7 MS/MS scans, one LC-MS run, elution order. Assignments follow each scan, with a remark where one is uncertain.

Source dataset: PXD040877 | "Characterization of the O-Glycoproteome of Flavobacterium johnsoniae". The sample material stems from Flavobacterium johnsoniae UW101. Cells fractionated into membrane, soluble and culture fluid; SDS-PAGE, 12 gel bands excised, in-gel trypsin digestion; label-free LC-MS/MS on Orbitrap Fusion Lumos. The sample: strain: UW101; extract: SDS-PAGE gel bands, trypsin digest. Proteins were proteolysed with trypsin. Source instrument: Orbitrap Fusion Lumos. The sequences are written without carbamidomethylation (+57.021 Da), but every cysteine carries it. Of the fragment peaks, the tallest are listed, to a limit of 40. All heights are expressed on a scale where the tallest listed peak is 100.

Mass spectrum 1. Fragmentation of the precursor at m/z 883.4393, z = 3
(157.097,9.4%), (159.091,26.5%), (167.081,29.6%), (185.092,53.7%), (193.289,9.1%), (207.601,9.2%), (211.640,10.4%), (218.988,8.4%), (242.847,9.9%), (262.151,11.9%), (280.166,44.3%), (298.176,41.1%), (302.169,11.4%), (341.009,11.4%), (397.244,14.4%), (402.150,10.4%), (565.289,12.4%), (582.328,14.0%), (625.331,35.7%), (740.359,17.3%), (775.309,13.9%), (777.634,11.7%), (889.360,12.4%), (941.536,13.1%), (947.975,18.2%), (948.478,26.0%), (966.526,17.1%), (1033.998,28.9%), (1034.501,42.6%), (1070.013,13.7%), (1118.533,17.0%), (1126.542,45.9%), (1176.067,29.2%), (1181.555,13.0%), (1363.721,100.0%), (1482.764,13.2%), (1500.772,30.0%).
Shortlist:
1. [+26.0157]-ASIVNAGDGAHEHPTQALLDSYSIR [low, 40%]
2. another sequence or form [low, 60%]
Marked peaks:
(157.097,9.4%) (a2), (159.091,26.5%) (none), (167.081,29.6%) (b2-H2O), (185.092,53.7%) (b2), (193.289,9.1%) (none), (207.601,9.2%) (none), (211.640,10.4%) (none), (218.988,8.4%) (none), (242.847,9.9%) (none), (262.151,11.9%) (none), (280.166,44.3%) (b3-H2O), (298.176,41.1%) (b3), (302.169,11.4%) (none), (341.009,11.4%) (none), (397.244,14.4%) (b4), (402.150,10.4%) (none), (565.289,12.4%) (none), (582.328,14.0%) (b6), (625.331,35.7%) (y5), (740.359,17.3%) (y6), (775.309,13.9%) (none), (777.634,11.7%) (none), (889.360,12.4%) (none), (941.536,13.1%) (none), (947.975,18.2%) (y17^2), (948.478,26.0%) (y17^2 13C), (966.526,17.1%) (y8), (1033.998,28.9%) (y19^2), (1034.501,42.6%) (y19^2 13C), (1070.013,13.7%) (none), (1118.533,17.0%) (none), (1126.542,45.9%) (y21^2), (1176.067,29.2%) (y22^2), (1181.555,13.0%) (none), (1363.721,100.0%) (y12), (1482.764,13.2%) (y13-H2O), (1500.772,30.0%) (y13).

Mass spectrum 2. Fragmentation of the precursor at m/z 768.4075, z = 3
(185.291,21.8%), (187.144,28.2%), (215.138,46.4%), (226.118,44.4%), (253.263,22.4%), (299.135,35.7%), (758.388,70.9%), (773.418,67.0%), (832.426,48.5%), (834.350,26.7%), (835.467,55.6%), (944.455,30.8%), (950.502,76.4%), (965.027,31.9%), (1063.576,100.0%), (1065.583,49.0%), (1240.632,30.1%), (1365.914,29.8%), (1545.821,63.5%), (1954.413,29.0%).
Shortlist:
1. KMN[+0.9840]GQVVPQEKIDYILEAAR [high, 90%]
Mass error: +0.7 ppm
Protein: Nitroreductase (Fjoh_4487, A5FBD8)
Residues the ladder does not order: K1-N3, G4-V7, P8-K11, Y14-R20
Marked peaks:
(185.291,21.8%) (none), (187.144,28.2%) (none), (215.138,46.4%) (none), (226.118,44.4%) (internal-PQ), (253.263,22.4%) (none), (299.135,35.7%) (none), (758.388,70.9%) (b7), (773.418,67.0%) (y13^2), (832.426,48.5%) (none), (834.350,26.7%) (none), (835.467,55.6%) (y7), (944.455,30.8%) (none), (950.502,76.4%) (y8), (965.027,31.9%) (y17^2), (1063.576,100.0%) (y9), (1065.583,49.0%) (none), (1240.632,30.1%) (b11), (1365.914,29.8%) (none), (1545.821,63.5%) (y13), (1954.413,29.0%) (none).

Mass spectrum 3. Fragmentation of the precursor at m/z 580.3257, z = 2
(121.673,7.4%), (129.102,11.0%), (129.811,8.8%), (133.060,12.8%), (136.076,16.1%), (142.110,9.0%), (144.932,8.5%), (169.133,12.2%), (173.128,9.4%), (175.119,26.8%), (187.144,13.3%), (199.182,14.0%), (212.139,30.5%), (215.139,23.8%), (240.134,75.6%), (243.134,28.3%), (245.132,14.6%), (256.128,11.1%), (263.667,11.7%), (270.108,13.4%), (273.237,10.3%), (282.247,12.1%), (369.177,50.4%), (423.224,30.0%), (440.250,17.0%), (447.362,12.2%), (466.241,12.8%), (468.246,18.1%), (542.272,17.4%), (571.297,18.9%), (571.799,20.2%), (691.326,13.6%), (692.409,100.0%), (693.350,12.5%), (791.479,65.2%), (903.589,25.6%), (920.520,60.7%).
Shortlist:
1. [+26.0157]-VNEVILQYR [high, 85%]
2. another sequence or form [very low, 15%]
Mass error: -2.5 ppm
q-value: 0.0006
Protein: Endonuclease/exonuclease/phosphatase (Fjoh_0074, A5FNW0)
Residues the ladder does not order: V1-N2, Q7-Y8
Marked peaks:
(121.673,7.4%) (none), (129.102,11.0%) (none), (129.811,8.8%) (none), (133.060,12.8%) (none), (136.076,16.1%) (immonium Y), (142.110,9.0%) (none), (144.932,8.5%) (none), (169.133,12.2%) (none), (173.128,9.4%) (none), (175.119,26.8%) (y1), (187.144,13.3%) (none), (199.182,14.0%) (none), (212.139,30.5%) (a2), (215.139,23.8%) (none), (240.134,75.6%) (b2), (243.134,28.3%) (none), (245.132,14.6%) (none), (256.128,11.1%) (none), (263.667,11.7%) (none), (270.108,13.4%) (none), (273.237,10.3%) (none), (282.247,12.1%) (none), (369.177,50.4%) (b3), (423.224,30.0%) (none), (440.250,17.0%) (a4), (447.362,12.2%) (none), (466.241,12.8%) (y3), (468.246,18.1%) (b4), (542.272,17.4%) (none), (571.297,18.9%) (none), (571.799,20.2%) (none), (691.326,13.6%) (none), (692.409,100.0%) (y5), (693.350,12.5%) (none), (791.479,65.2%) (y6), (903.589,25.6%) (none), (920.520,60.7%) (y7).

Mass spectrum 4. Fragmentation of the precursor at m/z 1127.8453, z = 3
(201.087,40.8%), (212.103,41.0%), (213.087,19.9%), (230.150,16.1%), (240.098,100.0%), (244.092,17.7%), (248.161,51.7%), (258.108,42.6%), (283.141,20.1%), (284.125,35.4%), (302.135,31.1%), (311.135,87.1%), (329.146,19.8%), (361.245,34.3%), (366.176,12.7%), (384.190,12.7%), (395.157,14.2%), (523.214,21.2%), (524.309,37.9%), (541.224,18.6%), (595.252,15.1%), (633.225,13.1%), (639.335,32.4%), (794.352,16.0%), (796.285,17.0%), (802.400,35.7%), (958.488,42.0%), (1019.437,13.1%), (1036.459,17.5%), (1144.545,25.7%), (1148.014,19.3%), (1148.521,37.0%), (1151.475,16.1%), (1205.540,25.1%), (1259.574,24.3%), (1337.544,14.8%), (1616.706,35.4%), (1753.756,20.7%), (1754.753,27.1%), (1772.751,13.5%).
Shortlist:
1. EQAETAGTAIN[+0.9840]GALNWHGNADDADGVYDYLTK [moderate, 80%]
2. EQAETAGTAINGALN[+0.9840]WHGNADDADGVYDYLTK [very low, 10%]
Protein: Hypothetical lipoprotein (Fjoh_4802, A5FAH6)
Marked peaks, taking the likeliest candidate:
(201.087,40.8%) (internal-AE), (212.103,41.0%) (none), (213.087,19.9%) (none), (230.150,16.1%) (y2-H2O), (240.098,100.0%) (b2-H2O), (244.092,17.7%) (internal-N[+0.9840]GA), (248.161,51.7%) (y2), (258.108,42.6%) (b2), (283.141,20.1%) (none), (284.125,35.4%) (internal-AET-H2O), (302.135,31.1%) (internal-AET), (311.135,87.1%) (b3-H2O), (329.146,19.8%) (b3), (361.245,34.3%) (y3), (366.176,12.7%) (none), (384.190,12.7%) (none), (395.157,14.2%) (none), (523.214,21.2%) (none), (524.309,37.9%) (y4), (541.224,18.6%) (b5-H2O), (595.252,15.1%) (none), (633.225,13.1%) (none), (639.335,32.4%) (y5), (794.352,16.0%) (none), (796.285,17.0%) (none), (802.400,35.7%) (y6), (958.488,42.0%) (y8), (1019.437,13.1%) (none), (1036.459,17.5%) (none), (1144.545,25.7%) (y10), (1148.014,19.3%) (y21^2), (1148.521,37.0%) (y21^2 13C), (1151.475,16.1%) (none), (1205.540,25.1%) (y22^2), (1259.574,24.3%) (y11), (1337.544,14.8%) (none), (1616.706,35.4%) (y15), (1753.756,20.7%) (y16), (1754.753,27.1%) (y16 13C), (1772.751,13.5%) (none).

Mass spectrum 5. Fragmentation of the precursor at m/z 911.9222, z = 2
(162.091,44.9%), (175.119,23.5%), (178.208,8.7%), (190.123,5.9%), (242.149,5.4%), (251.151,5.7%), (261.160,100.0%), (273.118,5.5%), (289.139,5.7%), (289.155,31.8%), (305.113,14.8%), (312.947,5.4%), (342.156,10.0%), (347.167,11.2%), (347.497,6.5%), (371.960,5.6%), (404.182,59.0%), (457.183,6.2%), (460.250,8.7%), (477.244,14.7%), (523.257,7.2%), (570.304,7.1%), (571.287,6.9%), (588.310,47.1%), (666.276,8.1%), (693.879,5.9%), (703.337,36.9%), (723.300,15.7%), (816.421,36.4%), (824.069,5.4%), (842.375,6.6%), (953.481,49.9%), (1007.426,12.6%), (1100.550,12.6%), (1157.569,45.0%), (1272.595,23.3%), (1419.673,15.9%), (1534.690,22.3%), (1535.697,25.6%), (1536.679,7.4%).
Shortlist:
1. [+26.0157]-VYDFDGFHIDQLGDR [high, 85%]
2. another sequence or form [very low, 15%]
Mass error: -1.3 ppm
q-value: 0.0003
Protein: Candidate dextranase Glycoside hydrolase family 66 (Fjoh_4431, A5FBI2)
Residues the ladder does not order: V1-Y2, G13-D14
Marked peaks:
(162.091,44.9%) (none), (175.119,23.5%) (y1), (178.208,8.7%) (none), (190.123,5.9%) (none), (242.149,5.4%) (internal-QL), (251.151,5.7%) (internal-HI), (261.160,100.0%) (a2), (273.118,5.5%) (y2-NH3), (289.139,5.7%) (none), (289.155,31.8%) (b2), (305.113,14.8%) (none), (312.947,5.4%) (none), (342.156,10.0%) (internal-GFH), (347.167,11.2%) (y3), (347.497,6.5%) (none), (371.960,5.6%) (none), (404.182,59.0%) (b3), (457.183,6.2%) (internal-DGFH), (460.250,8.7%) (y4), (477.244,14.7%) (y8^2), (523.257,7.2%) (none), (570.304,7.1%) (y5-H2O), (571.287,6.9%) (y5-NH3), (588.310,47.1%) (y5), (666.276,8.1%) (b5), (693.879,5.9%) (none), (703.337,36.9%) (y6), (723.300,15.7%) (b6), (816.421,36.4%) (y7), (824.069,5.4%) (none), (842.375,6.6%) (none), (953.481,49.9%) (y8), (1007.426,12.6%) (b8), (1100.550,12.6%) (y9), (1157.569,45.0%) (y10), (1272.595,23.3%) (y11), (1419.673,15.9%) (y12), (1534.690,22.3%) (y13), (1535.697,25.6%) (y13 13C), (1536.679,7.4%) (none).

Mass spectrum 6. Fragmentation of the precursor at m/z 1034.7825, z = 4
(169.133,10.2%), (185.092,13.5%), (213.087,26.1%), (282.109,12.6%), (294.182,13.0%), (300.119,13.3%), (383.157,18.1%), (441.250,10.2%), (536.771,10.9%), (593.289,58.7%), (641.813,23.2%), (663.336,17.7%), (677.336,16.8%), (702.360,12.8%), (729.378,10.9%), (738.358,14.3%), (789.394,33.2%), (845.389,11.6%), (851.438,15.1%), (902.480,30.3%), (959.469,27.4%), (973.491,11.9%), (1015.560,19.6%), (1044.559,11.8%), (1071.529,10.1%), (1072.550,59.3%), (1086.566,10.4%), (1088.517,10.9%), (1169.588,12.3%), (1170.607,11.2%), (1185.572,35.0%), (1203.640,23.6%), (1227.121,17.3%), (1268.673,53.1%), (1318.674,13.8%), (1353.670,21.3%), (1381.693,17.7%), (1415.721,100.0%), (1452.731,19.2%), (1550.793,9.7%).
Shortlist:
1. VKN[+0.9840]GETVTEIPVPPFTASHIGYNPAVPDSTLLSNFFFK selected as M+1 [high, 90%]
Protein: Uncharacterized protein (Fjoh_2068, A5FI74)
Residues the ladder does not order: V1-V7, T8-E9, P11-V12, P13-N23, P24-V26, S29-T30, N34-F35, F37-K38
Marked peaks:
(169.133,10.2%) (none), (185.092,13.5%) (internal-PD-CO), (213.087,26.1%) (internal-PD), (282.109,12.6%) (internal-PDS-H2O), (294.182,13.0%) (y2), (300.119,13.3%) (internal-PDS), (383.157,18.1%) (none), (441.250,10.2%) (y3), (536.771,10.9%) (none), (593.289,58.7%) (none), (641.813,23.2%) (none), (663.336,17.7%) (none), (677.336,16.8%) (none), (702.360,12.8%) (y5), (729.378,10.9%) (b7), (738.358,14.3%) (none), (789.394,33.2%) (y6), (845.389,11.6%) (none), (851.438,15.1%) (none), (902.480,30.3%) (y7), (959.469,27.4%) (b9), (973.491,11.9%) (none), (1015.560,19.6%) (y8), (1044.559,11.8%) (a10), (1071.529,10.1%) (none), (1072.550,59.3%) (b10), (1086.566,10.4%) (none), (1088.517,10.9%) (none), (1169.588,12.3%) (none), (1170.607,11.2%) (none), (1185.572,35.0%) (none), (1203.640,23.6%) (y10), (1227.121,17.3%) (b23^2), (1268.673,53.1%) (b12), (1318.674,13.8%) (y11), (1353.670,21.3%) (none), (1381.693,17.7%) (none), (1415.721,100.0%) (y12), (1452.731,19.2%) (none), (1550.793,9.7%) (none).

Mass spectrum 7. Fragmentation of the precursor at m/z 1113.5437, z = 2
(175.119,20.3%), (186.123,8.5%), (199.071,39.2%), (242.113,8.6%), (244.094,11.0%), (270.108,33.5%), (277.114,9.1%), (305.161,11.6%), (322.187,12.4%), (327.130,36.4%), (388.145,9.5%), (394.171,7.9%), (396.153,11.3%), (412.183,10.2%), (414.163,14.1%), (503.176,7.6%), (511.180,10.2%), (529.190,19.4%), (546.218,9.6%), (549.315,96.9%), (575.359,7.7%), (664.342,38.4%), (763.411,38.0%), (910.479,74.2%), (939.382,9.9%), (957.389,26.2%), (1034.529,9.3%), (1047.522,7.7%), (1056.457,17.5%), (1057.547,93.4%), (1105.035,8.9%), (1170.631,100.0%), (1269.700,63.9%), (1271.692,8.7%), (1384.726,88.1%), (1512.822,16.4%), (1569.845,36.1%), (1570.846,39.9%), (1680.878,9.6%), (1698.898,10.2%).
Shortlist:
1. [+26.0157]-DGAGSDQGKDVLFFVDNIFR [high, 90%]
Mass error: -1.1 ppm
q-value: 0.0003
Protein: ATP synthase subunit beta (atpD, A5FLS1)
Residues the ladder does not order: D1-G2, N17-I18
Marked peaks:
(175.119,20.3%) (y1), (186.123,8.5%) (internal-GK), (199.071,39.2%) (b2), (242.113,8.6%) (a3), (244.094,11.0%) (internal-DQ), (270.108,33.5%) (b3), (277.114,9.1%) (none), (305.161,11.6%) (y2-NH3), (322.187,12.4%) (y2), (327.130,36.4%) (b4), (388.145,9.5%) (internal-GSDQ), (394.171,7.9%) (none), (396.153,11.3%) (b5-H2O), (412.183,10.2%) (none), (414.163,14.1%) (b5), (503.176,7.6%) (none), (511.180,10.2%) (b6-H2O), (529.190,19.4%) (b6), (546.218,9.6%) (none), (549.315,96.9%) (y4), (575.359,7.7%) (none), (664.342,38.4%) (y5), (763.411,38.0%) (y6), (910.479,74.2%) (y7), (939.382,9.9%) (b10-H2O), (957.389,26.2%) (b10), (1034.529,9.3%) (none), (1047.522,7.7%) (none), (1056.457,17.5%) (b11), (1057.547,93.4%) (y8), (1105.035,8.9%) (prec-NH3^2), (1170.631,100.0%) (y9), (1269.700,63.9%) (y10), (1271.692,8.7%) (none), (1384.726,88.1%) (y11), (1512.822,16.4%) (y12), (1569.845,36.1%) (y13), (1570.846,39.9%) (y13 13C), (1680.878,9.6%) (y14-NH3), (1698.898,10.2%) (none).